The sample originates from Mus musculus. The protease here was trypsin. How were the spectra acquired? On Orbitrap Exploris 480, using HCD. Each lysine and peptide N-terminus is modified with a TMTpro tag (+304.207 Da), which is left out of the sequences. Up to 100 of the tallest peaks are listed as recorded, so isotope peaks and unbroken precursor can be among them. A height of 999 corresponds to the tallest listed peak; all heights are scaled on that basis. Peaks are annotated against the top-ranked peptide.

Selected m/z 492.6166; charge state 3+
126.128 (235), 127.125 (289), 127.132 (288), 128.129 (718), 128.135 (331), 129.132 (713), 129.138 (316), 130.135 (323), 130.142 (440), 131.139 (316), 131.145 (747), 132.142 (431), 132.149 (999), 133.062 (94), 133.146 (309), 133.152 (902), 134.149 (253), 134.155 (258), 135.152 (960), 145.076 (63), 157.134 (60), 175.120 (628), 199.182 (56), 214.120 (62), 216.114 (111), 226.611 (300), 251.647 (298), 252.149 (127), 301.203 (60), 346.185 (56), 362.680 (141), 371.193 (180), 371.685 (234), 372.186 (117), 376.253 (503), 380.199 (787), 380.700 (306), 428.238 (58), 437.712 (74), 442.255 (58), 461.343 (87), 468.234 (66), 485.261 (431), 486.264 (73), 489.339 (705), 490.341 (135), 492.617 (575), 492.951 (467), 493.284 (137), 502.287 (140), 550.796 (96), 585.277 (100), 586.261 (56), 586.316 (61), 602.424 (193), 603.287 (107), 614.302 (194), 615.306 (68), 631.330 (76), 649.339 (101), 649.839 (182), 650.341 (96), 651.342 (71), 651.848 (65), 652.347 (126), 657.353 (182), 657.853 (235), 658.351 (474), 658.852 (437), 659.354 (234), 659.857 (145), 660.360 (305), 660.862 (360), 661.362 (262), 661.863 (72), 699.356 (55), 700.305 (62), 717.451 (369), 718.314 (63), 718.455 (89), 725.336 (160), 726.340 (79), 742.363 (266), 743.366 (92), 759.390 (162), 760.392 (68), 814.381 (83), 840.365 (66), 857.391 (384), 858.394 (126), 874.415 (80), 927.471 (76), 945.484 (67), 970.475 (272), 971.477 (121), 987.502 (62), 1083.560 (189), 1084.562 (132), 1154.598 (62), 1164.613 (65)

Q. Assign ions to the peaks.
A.
ion	m/z
tag reporter	126.128
tag reporter	127.125
tag reporter	127.132
tag reporter	128.129
tag reporter	128.135
tag reporter	129.132
tag reporter	129.138
tag reporter	130.135
tag reporter	130.142
tag reporter	131.139
tag reporter	131.145
tag reporter	132.142
tag reporter	132.149
tag reporter	133.146
tag reporter	133.152
tag reporter	134.149
tag reporter	134.155
tag reporter	135.152
y1	175.120
y4++	251.647
y4++ iso1	252.149
y6-H2O++	371.193
y6-NH3++	371.685
y6-NH3++ iso1	372.186
b1	376.253
y6++	380.199
y6++ iso1	380.700
y3-NH3	428.238
y7++	437.712
a2	461.343
y4-NH3	485.261
y4-NH3 iso1	486.264
b2	489.339
b2 iso1	490.341
precursor+++	492.617
precursor+++ iso1	492.951
precursor+++ iso2	493.284
y4	502.287
y9++	550.796
b3	602.424
y5-NH3	614.302
y5-NH3 iso1	615.306
y5	631.330
b4	717.451
b4 iso1	718.455
y6-NH3	742.363
y6-NH3 iso1	743.366
y6	759.390
y6 iso1	760.392
y7-NH3	857.391
y7-NH3 iso1	858.394
y7	874.415
y8-NH3	970.475
y8-NH3 iso1	971.477
y8	987.502
y9-NH3	1083.560
y9-NH3 iso1	1084.562

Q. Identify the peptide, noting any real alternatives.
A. ALLDQEGNRR (prob. 0.99)